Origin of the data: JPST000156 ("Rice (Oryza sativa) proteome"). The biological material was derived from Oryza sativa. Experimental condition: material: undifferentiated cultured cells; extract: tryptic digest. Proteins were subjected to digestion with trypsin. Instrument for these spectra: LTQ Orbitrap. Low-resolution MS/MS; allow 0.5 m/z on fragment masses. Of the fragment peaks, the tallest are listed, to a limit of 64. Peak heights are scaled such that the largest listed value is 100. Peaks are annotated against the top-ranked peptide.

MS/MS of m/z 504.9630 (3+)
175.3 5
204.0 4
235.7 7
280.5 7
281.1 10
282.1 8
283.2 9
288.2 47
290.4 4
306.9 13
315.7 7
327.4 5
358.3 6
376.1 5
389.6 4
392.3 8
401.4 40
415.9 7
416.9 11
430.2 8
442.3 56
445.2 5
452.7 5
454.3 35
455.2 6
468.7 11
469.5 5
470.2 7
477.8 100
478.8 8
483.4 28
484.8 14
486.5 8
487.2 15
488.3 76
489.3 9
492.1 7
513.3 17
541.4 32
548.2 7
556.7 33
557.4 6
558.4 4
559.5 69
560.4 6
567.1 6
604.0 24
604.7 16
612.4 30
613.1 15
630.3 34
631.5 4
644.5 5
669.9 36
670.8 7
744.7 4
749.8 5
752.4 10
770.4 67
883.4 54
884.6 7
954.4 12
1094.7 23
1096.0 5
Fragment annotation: y2 +LR 288.2, y3 +L 401.4, y4 +S 488.3, y5 +A 559.5, y6 +A 630.3, y6++ 315.7, y10++ 487.2, b5 454.3, b9 770.4, b10 +L 883.4, b10++ 442.3, b11 +A 954.4, b11++ 477.8, b13++ +AS 556.7, b15++ +LL 669.9, y6-H2O 612.4, b3-NH3 281.1, b9-H2O 752.4, b11-H2O++ 468.7, b13-H2O 1094.7, b12++ or a6 513.3, b5 isotope 455.2, y4 isotope 489.3, y5 isotope 560.4, y6 isotope 631.5, b10 isotope 884.6
Potential peptides:
#1 VPTGVSGTALAASLLR (secure)
PTMs: none | Precursor mass error: +0.0 ppm | Intensity explained: 71% | Cleavages seen: 9 of 15 | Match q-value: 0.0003 | Residues the ladder does not order: V1-V5, G7-A9